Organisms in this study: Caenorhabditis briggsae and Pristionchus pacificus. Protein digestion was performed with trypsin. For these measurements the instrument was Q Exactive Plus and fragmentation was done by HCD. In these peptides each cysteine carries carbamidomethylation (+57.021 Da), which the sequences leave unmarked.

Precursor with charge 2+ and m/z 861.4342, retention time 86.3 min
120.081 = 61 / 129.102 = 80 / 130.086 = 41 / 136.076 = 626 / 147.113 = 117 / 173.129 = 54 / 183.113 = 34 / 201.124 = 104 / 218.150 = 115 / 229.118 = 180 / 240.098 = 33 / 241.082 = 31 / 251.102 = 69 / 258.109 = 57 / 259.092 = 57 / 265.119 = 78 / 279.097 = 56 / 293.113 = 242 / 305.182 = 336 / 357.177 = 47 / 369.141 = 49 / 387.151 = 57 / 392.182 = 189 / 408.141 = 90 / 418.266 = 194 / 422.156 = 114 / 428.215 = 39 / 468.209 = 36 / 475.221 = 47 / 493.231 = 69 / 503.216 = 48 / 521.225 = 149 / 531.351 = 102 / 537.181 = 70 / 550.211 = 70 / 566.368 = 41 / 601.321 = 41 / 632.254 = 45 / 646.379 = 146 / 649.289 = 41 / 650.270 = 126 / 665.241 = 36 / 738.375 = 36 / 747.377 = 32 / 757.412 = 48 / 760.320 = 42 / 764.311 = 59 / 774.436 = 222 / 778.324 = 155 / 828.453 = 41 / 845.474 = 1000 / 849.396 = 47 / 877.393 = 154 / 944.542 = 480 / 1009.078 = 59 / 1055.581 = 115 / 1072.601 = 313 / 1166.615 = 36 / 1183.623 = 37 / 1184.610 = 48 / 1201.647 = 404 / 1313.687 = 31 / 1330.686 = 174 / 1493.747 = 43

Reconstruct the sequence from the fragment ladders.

The precursor is at m/z 861.4342, its charge is 2+, and its neutral mass is 1720.854 Da.

y ladder from the C-terminus, baseline water + proton = 19.018:
y1 147.113: +128.095 = K
y2 218.150: +71.037 = A
y3 305.182: +87.032 = S
y4 418.266: +113.084 = L/I
y5 531.351: +113.085 = L/I
y6 646.379: +115.028 = D
y7 774.436: +128.057 = Q
y8 845.474: +71.038 = A
y9 944.542: +99.068 = V
y10 1072.601: +128.059 = Q
y11 1201.647: +129.046 = E
y12 1330.686: +129.039 = E
y13 1493.747: +163.061 = Y
MH+ minus the last y ion: 228.11 = a gap that could be D + L/I, or E + V

b ions: N-terminus first, starting mass one proton (1.007):
b2 229.118: +228.111 = a gap that could be D + L/I, or E + V, or M + P
b3 392.182: +163.064 = Y
b4 521.225: +129.043 = E
b5 650.270: +129.045 = E
b6 778.324: +128.054 = Q
b7 877.393: +99.069 = V

What the steps support is [228.111 Da]YEEQVAQDLLSAK; they leave the rest open. Leu and Ile weigh the same, so both are written L.

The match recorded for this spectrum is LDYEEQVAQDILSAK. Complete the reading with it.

- LD: calculated 228.111, observed 228.111
Calculated mass 1720.852 Da; observed 1720.854 Da.

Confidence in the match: 0.99
Annotation: y1-H2O (129.102), y1-NH3 (130.086), Y immonium (136.076), y1 (147.113), a2 (201.124), y2 (218.150), b2 (229.118), int(EQ-H2O) (240.098), int(EE-H2O) (241.082), int(DY-CO) (251.102), int(EQ) (258.109), int(EE) (259.092), int(YE-CO) (265.119), int(DY) (279.097), int(YE) (293.113), y3 (305.182), int(EQV) (357.177), int(EEQ-H2O) (369.141), int(EEQ) (387.151), b3 (392.182), int(DYE) (408.141), y4 (418.266), int(YEE) (422.156), int(EQVA) (428.215), a4 (493.231), b4-H2O (503.216), b4 (521.225), y5 (531.351), int(DYEE) (537.181), int(YEEQ) (550.211), y11^2 (601.321), b5-H2O (632.254), y6 (646.379), b5 (650.270), y13-H2O^2 (738.375), y13^2 (747.377), y7-NH3 (757.412), b6-H2O (760.320), y7 (774.436), b6 (778.324), y8-NH3 (828.453), y8 (845.474), a7 (849.396), b7 (877.393), y9 (944.542), y10-NH3 (1055.581), y10 (1072.601), y11-H2O (1183.623), y11-NH3 (1184.610), y11 (1201.647), y12 (1330.686), y13 (1493.747)